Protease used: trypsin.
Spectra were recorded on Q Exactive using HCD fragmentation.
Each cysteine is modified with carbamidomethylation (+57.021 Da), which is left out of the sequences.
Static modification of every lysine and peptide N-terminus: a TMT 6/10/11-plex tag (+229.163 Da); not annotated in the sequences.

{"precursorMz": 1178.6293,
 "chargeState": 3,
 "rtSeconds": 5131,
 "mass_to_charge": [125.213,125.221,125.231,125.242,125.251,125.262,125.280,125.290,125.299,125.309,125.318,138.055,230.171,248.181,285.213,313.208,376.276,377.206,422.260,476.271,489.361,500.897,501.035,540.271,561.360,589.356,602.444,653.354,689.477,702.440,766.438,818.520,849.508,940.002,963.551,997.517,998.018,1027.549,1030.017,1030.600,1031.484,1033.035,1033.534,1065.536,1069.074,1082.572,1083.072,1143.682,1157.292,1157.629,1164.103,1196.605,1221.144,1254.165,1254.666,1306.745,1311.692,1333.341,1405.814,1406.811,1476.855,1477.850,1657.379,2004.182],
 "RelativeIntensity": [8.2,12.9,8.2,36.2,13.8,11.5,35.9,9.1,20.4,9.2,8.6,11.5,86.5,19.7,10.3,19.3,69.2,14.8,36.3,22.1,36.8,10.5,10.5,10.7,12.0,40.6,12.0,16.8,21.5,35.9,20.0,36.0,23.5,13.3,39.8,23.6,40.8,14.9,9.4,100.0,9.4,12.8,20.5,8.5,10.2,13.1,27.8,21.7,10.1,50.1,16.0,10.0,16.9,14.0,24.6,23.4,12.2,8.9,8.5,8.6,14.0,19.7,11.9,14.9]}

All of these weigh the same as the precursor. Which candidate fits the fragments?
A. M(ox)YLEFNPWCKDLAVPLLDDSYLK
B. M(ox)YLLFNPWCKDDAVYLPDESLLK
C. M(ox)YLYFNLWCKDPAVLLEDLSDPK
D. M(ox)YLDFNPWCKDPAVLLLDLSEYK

B, i.e. M(ox)YLLFNPWCKDDAVYLPDESLLK. How many b and y ions match? 6 for A, 16 for B, 4 for C and 4 for D.

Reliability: confident
Assignments: 376.276 y(1); 489.361 y(2); 602.444 y(3); 689.477 y(4); 818.520 y(5); 1030.600 y(7); 1143.682 y(8); 1306.745 y(9); 1405.814 y(10); 1476.855 y(11); 1254.165 y(17)(2+); 377.206 b(1); 540.271 b(2); 653.354 b(3); 766.438 b(4); 1027.549 b(6); 476.271 b(2)-CH4SO; 589.356 b(3)-CH4SO; 702.440 b(4)-CH4SO; 849.508 b(5)-CH4SO; 963.551 b(6)-CH4SO; 1157.292 prec-CH4SO(3+); 1031.484 int. PWCKDD; 230.171 tag ion; 1254.666 y(17)(2+) iso1; 1406.811 y(10) iso1; 1477.850 y(11) iso1